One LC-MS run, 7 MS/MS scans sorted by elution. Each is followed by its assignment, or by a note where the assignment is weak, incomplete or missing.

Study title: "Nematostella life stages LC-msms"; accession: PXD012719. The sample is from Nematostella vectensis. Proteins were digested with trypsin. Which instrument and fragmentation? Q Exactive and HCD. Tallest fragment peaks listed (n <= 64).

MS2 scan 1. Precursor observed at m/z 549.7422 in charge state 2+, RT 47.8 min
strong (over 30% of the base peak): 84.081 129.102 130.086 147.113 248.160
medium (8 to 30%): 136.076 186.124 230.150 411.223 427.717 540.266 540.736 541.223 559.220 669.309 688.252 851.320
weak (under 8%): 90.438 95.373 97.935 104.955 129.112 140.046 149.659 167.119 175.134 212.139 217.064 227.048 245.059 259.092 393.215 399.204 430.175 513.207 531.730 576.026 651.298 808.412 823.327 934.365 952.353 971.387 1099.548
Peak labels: 147.113 y1+; 248.160 y2+; 411.223 y3+; 540.266 y4+; 669.309 y5+; 399.204 y6++; 427.717 y7++; 245.059 b2+; 430.175 b4+; 559.220 b5+; 851.320 b7+; 129.102 y1-H2O+; 130.086 y1-NH3+; 230.150 y2-H2O+; 393.215 y3-H2O+; 651.298 y5-H2O+; 227.048 b2-H2O+; 934.365 b8-H2O+; 217.064 a2+; 823.327 a7+; 540.736 prec-H2O++; 541.223 prec-NH3++; 186.124 internal GK; 259.092 internal EE; 84.081 imm(K-NH3); 136.076 imm(Y)
Assignment: C[+39.9949]TGKEEYTK - moderate, 75%

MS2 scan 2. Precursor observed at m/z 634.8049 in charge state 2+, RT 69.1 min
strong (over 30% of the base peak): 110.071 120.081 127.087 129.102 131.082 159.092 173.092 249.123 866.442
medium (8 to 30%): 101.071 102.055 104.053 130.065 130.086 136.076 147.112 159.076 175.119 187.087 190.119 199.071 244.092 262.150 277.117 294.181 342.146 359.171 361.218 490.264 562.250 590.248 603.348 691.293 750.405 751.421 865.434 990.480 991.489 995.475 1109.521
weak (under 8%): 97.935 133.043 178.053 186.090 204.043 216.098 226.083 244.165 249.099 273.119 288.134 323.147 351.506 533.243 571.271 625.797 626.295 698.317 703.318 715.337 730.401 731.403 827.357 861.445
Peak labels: 175.119 y1+; 262.150 y2+; 361.218 y3+; 490.264 y4+; 603.348 y5+; 750.405 y6+; 865.434 y7+; 159.076 b2+; 273.119 b3+; 131.082 a2+; 102.055 imm(E); 120.081 imm(F); 866.442 y7+ 13C
Assignment: SANEDFIEVSR at M+2 - very high, 99%
Intensity explained: 30% | Source protein: Cyclic nucleotide-binding domain-containing protein (NEMVEDRAFT_v1g83866, A7RJW7) | Order not shown by the fragments: S1-A2

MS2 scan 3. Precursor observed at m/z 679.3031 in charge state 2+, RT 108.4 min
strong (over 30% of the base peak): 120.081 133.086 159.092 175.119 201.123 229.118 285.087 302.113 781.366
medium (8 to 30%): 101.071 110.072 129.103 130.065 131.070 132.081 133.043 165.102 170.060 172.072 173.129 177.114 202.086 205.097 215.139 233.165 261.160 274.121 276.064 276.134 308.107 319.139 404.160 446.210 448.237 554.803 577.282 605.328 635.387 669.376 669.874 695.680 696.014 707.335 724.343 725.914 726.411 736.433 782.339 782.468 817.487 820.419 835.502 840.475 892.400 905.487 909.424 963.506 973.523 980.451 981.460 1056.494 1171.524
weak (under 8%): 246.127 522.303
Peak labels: 175.119 y1+; 448.237 y3+; 577.282 y4+; 724.343 y5+; 781.366 y6+; 909.424 y7+; 1056.494 y8+; 1171.524 y9+; 302.113 b2+; 892.400 y7-NH3+; 446.210 y7-H2O++; 274.121 a2+; 101.071 imm(Q); 120.081 imm(F); 133.043 imm(C(cam)); 159.092 imm(W)
Assignment: WDFQGFEC[+57.0215]IR - very high, 99%
Intensity explained: 40% | Source protein: Lissencephaly-1 homolog (v1g242515, A7S338) | Order not shown by the fragments: C8-I9

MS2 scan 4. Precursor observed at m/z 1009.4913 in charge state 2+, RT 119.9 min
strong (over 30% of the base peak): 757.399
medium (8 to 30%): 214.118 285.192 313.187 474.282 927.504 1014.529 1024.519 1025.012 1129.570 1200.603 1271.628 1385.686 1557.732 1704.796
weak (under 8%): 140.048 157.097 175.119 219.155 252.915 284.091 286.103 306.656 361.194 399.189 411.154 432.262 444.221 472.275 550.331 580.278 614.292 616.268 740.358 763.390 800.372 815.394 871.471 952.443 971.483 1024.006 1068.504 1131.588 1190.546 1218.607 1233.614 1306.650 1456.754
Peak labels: 175.119 y1+; 361.194 y2+; 474.282 y3+; 757.399 y6+; 927.504 y8+; 1014.529 y9+; 1129.570 y10+; 1200.603 y11+; 1271.628 y12+; 1385.686 y13+; 1557.732 y15+; 1704.796 y16+; 157.097 b2+; 214.118 b3+; 313.187 b4+; 971.483 y19-H2O++; 614.292 b7-H2O+; 285.192 a4+
Assignment: GVGVFGDNAADSGIPADIWR at M+1 - very high, 99%
Intensity explained: 70% | Source protein: Methionine--tRNA ligase, cytoplasmic (NEMVEDRAFT_v1g10320, A7SPM9) | Order not shown by the fragments: G1-V2, G6-D7, G13-I14, P15-D17

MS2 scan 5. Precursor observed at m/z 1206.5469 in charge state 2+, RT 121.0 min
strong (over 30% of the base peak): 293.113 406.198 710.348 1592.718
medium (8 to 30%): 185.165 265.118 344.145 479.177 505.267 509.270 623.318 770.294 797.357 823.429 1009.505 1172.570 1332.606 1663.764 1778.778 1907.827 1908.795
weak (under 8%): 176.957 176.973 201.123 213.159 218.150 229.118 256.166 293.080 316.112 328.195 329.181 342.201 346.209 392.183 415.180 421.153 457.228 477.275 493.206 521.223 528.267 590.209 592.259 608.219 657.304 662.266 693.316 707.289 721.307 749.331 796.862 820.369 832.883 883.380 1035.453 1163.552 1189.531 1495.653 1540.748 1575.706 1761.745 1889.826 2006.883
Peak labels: 218.150 y2+; 346.209 y3+; 509.270 y4+; 623.318 y5+; 710.348 y6+; 823.429 y7+; 1009.505 y8+; 1172.570 y9+; 1332.606 y10+; 1495.653 y11+; 1592.718 y12+; 796.862 y12++; 1663.764 y13+; 1778.778 y14+; 1907.827 y15+; 2006.883 y16+; 293.113 b2+; 406.198 b3+; 505.267 b4+; 749.331 b6+; 820.369 b7+; 201.123 y2-NH3+; 328.195 y3-H2O+; 329.181 y3-NH3+; 693.316 y6-NH3+; 1575.706 y12-NH3+; 1761.745 y14-NH3+; 1889.826 y15-H2O+; 265.118 a2+; 185.165 internal IV-CO; 213.159 internal IV; 229.118 internal VE; 316.112 internal EDA; 342.201 internal EIV; 344.145 internal VED; 415.180 internal VEDA; 421.153 internal PYC[+57.0215]; 457.228 internal IVED; 493.206 internal SNYQ; 770.294 internal PYC[+57.0215]YW; 883.380 internal PYC[+57.0215]YWI; 797.357 y12++ 13C
Assignment: YEIVEDAPYC[+57.0215]YWISNYQAK - very high, 99%
Intensity explained: 86% | Source protein: Coronin (NEMVEDRAFT_v1g12130, A7SAI2) | Order not shown by the fragments: Y1-E2, A18-K19

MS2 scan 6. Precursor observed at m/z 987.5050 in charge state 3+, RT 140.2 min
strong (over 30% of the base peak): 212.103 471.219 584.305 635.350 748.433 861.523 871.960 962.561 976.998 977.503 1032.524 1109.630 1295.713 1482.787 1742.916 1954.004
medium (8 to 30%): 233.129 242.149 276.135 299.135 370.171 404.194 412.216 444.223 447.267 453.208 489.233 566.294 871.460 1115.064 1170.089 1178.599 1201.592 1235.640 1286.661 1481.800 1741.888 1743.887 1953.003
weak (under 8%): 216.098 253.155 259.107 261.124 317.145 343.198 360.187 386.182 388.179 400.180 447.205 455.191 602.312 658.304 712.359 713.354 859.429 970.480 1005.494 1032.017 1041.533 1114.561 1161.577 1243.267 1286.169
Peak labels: 447.267 y4+; 635.350 y6+; 748.433 y7+; 861.523 y8+; 962.561 y9+; 1109.630 y10+; 1295.713 y11+; 1481.800 y12+; 1741.888 y14+; 871.460 y14++; 1953.003 y16+; 976.998 y16++; 1114.561 y18++; 1178.599 y19++; 317.145 b4+; 388.179 b5+; 489.233 b6+; 602.312 b7+; 1005.494 b10+; 1032.017 y17-H2O++; 1032.524 y17-NH3++; 1170.089 y19-NH3++; 299.135 b4-H2O+; 370.171 b5-H2O+; 471.219 b6-H2O+; 584.305 b7-H2O+; 712.359 b8-H2O+; 713.354 b8-NH3+; 859.429 b9-H2O+; 360.187 a5+; 977.503 a10+; 212.103 internal PN; 216.098 internal SGA; 233.129 internal PY-CO; 242.149 internal IQ; 261.124 internal PY; 276.135 internal QF; 343.198 internal TIQ; 404.194 internal QFQ; 447.205 internal PYW; 871.960 y14++ 13C; 1115.064 y18++ 13C; 1954.004 y16+ 13C
Assignment: ATSGATIQFQPNPYWWFTIISTSGKR at M+3 - high, 85%; or ATSGATIQFQPN[+0.9840]PYWWFTIISTSGKR at M+2 - very low, 10%
The 1 Da shift has two readings: isotope or deamidation.
Intensity explained: 81% | Source protein: Uncharacterized protein (NEMVEDRAFT_v1g239950, A7RQD5) | Order not shown by the fragments: A1-G4, F9-Q10, P11-N12, P13-Y14, S21-T22, S23-R26

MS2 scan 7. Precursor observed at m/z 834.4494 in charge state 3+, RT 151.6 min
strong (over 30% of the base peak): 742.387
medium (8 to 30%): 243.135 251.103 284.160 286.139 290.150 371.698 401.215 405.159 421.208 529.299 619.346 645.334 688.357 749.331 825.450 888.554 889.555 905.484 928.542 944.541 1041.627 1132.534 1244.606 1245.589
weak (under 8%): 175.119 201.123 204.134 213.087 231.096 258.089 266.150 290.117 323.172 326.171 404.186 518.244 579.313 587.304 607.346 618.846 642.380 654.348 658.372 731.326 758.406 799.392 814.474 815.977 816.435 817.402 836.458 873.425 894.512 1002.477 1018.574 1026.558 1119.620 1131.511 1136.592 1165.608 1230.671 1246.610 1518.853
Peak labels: 204.134 y2+; 529.299 y5+; 642.380 y6+; 928.542 y9+; 1041.627 y10+; 815.977 y15++; 944.541 y18++; 286.139 b3+
Assignment: GLDYYTGVIYEAILTGKLPDLGK at M+2 - high, 90%
Intensity explained: 17% | Source protein: histidine--tRNA ligase (NEMVEDRAFT_v1g185216, A7S3F9) | Order not shown by the fragments: G1-D3, T6-V8, I9-I13, T15-K17, P19-L21, G22-K23